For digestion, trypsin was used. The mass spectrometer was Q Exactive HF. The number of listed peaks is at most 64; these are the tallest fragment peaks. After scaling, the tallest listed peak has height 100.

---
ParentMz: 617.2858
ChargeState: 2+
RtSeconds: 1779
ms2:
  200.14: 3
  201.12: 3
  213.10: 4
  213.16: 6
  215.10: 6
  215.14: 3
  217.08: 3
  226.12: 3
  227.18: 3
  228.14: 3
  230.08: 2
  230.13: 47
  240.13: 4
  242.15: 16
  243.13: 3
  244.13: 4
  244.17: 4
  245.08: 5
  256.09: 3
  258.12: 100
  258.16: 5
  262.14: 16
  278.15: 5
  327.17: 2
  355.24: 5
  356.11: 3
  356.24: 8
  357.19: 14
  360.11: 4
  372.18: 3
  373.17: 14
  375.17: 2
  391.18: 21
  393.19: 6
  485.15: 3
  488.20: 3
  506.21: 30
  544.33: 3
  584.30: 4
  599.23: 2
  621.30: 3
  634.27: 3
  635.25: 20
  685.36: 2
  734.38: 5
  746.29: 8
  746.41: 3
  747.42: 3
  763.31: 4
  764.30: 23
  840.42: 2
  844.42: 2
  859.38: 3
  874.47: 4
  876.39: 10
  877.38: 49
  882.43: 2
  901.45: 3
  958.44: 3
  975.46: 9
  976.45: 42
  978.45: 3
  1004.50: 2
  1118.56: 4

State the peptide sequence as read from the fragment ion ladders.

Converting the precursor at m/z 617.2858 (2+) to neutral mass gives 1232.557 Da.

y series (read from the C-terminus; start 19.018, water plus a proton):
y2 262.14: +243.12 = tentatively D + K, or R + S, order unknown
y3 391.18: +129.04 = E
y4 506.21: +115.03 = a mass that would fit D
y5 635.25: +129.04 = E
y6 764.30: +129.05 = E
y7 877.38: +113.08 = L/I
y8 976.45: +99.07 = V
Remaining mass between the last y ion and MH+: 257.11 = tentatively A + W, or E + Q, order unknown

In the b series, reading runs from the N-terminus and begins at a proton (1.007):
b2 258.12: +257.11 = tentatively A + W, or E + Q, order unknown
b3 357.19: +99.07 = V

Result: [gap 257.11]VLEE[gap 115.03]E[gap 243.12], incomplete where a mass is shown. Each L may be isoleucine.

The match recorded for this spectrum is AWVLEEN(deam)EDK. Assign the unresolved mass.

257.11 Da is AW, whose residues add up to 257.116.
115.03 Da is N(deam), whose residues add up to 115.027.
243.12 Da is DK, whose residues add up to 243.122.
Its calculated mass is 1232.556 Da, and the precursor gives 1232.557.

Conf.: confident, 99%
Interpreted peaks: internal VL 213.16 | internal EN(deam)-CO 217.08 | a2 230.13 | y2-H2O 244.13 | internal EN(deam) 245.08 | b2 258.12 | y2 262.14 | b3 357.19 | internal N(deam)ED 360.11 | internal LEE 372.18 | y3-H2O 373.17 | y3 391.18 | y4-H2O 488.20 | y4 506.21 | y5 635.25 | y6-H2O 746.29 | y6 764.30 | y7-H2O 859.38 | y7 877.38 | y8-H2O 958.44 | y8 976.45